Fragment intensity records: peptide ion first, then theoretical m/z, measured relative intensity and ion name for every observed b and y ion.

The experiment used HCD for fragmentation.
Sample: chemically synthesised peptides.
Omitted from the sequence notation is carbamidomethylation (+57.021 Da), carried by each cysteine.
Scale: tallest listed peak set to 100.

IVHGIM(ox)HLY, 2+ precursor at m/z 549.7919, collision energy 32
182.081 100 y1
213.160 13 b2
295.165 23 y2
334.183 5 b6^2+
350.219 40 b3
402.713 61 b7^2+
407.240 10 b4
432.224 16 y3
443.716 89 y7^2+
459.255 11 b8^2+
493.250 15 y8^2+
520.324 8 b5
579.260 10 y4
667.360 30 b6
692.344 10 y5
749.365 42 y6
804.419 37 b7
886.424 29 y7

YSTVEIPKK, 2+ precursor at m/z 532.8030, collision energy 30
147.113 22 y1
251.103 46 b2
275.208 7 y2
352.150 6 b3
357.231 5 y6^2+
372.261 100 y3
407.755 23 y7^2+
451.219 2 b4
451.271 12 y8^2+
485.345 29 y4
580.261 5 b5
614.387 66 y5
693.345 2 b6
713.456 48 y6
814.503 95 y7
901.535 71 y8

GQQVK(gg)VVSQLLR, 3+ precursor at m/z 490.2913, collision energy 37
175.119 29 y1
186.087 22 b2
288.203 11 y2
314.146 17 b3
401.287 21 y3
413.214 9 b4
528.830 2 y8^2+
529.346 20 y4
616.378 100 y5
655.352 5 b5
715.446 58 y6
754.421 6 b6
814.515 34 y7
1056.652 8 y8

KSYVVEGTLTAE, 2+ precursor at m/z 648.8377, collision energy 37
148.060 100 y1
216.134 6 b2
219.098 67 y2
320.145 9 y3
353.692 3 b6^2+
379.198 5 b3
382.203 3 b7^2+
432.727 4 b8^2+
433.229 4 y4
478.266 21 b4
539.793 3 b10^2+
577.334 26 b5
706.377 18 b6
763.398 17 b7
864.446 44 b8
977.530 12 b9
1078.578 4 b10

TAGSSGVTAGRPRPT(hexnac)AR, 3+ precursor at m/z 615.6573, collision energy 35
173.092 46 b2
175.119 10 y1
230.114 18 b3
317.146 2 b4
450.749 9 y6^2+
557.310 3 y8^2+
592.828 6 y9^2+
599.818 2 b13^2+
643.352 23 y10^2+
647.336 8 y4
648.344 9 b14^2+
692.886 7 y11^2+
721.397 24 y12^2+
764.913 28 y13^2+
800.408 12 b15^2+
808.429 17 y14^2+
836.940 100 y15^2+
872.458 18 y16^2+
900.490 2 y6

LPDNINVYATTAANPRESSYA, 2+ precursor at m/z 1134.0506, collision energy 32
211.144 7 b2
326.171 7 b3
440.214 76 b4
553.298 26 b5
667.341 19 b6
766.409 19 b7
809.379 42 y7
923.422 18 y8
994.459 27 y9
1065.496 24 y10
1077.509 6 y20^2+
1166.544 29 y11
1267.591 54 y12
1338.628 69 y13
1501.692 100 y14
1600.760 21 y15
1714.803 34 y16
1827.887 5 y17